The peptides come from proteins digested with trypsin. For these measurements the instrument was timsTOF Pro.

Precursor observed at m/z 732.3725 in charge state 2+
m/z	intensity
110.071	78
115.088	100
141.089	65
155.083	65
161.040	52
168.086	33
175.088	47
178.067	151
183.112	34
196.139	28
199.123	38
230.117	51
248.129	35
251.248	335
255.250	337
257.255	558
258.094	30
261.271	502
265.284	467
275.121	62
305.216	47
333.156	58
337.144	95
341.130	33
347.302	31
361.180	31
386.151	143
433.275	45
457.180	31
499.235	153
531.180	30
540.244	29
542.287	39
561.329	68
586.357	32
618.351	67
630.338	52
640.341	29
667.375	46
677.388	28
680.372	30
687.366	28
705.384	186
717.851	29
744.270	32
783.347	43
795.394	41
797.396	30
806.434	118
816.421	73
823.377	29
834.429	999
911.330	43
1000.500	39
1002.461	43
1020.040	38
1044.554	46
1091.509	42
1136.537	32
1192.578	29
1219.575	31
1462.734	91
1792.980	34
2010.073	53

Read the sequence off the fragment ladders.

Neutral precursor mass: 1462.730 Da, from m/z 732.3725 at charge 2+.

b ladder, read from the N-terminal end, beginning with a proton (1.007):
b1 433.275: +432.268 = Q with the terminal +304.21
b2 561.329: +128.054 = Q
b3 618.351: +57.022 = G
b4 705.384: +87.033 = S
b5 834.429: +129.045 = E
b7 1091.509: +257.080 = possibly C(+57.02) + P
b8 1219.575: +128.066 = Q
Remaining mass between the last b ion and MH+ - H2O: 226.15 = a gap consistent with L/I + L/I

Result: [TMTpro]-QQGSE{257.080}Q{226.15}, incomplete where a mass is shown.

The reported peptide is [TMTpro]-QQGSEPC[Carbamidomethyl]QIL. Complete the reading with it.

257.080 Da is PC[Carbamidomethyl], whose residues add up to 257.083.
226.15 Da is IL, whose residues add up to 226.168.
The whole peptide comes to 1462.741 Da, against 1462.730 measured.

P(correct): 99%
Peak assignments:
mz,ion
305.22,intact tag
386.15,int(PC[Carbamidomethyl]Q)
433.28,b1+
499.24,int(PC[Carbamidomethyl]QI)
561.33,b2+
618.35,b3+
630.34,y5+
677.39,a4+
687.37,b4-H2O+
705.38,b4+
806.43,a5+
816.42,b5-H2O+
834.43,b5+
1091.51,b7+
1219.58,b8+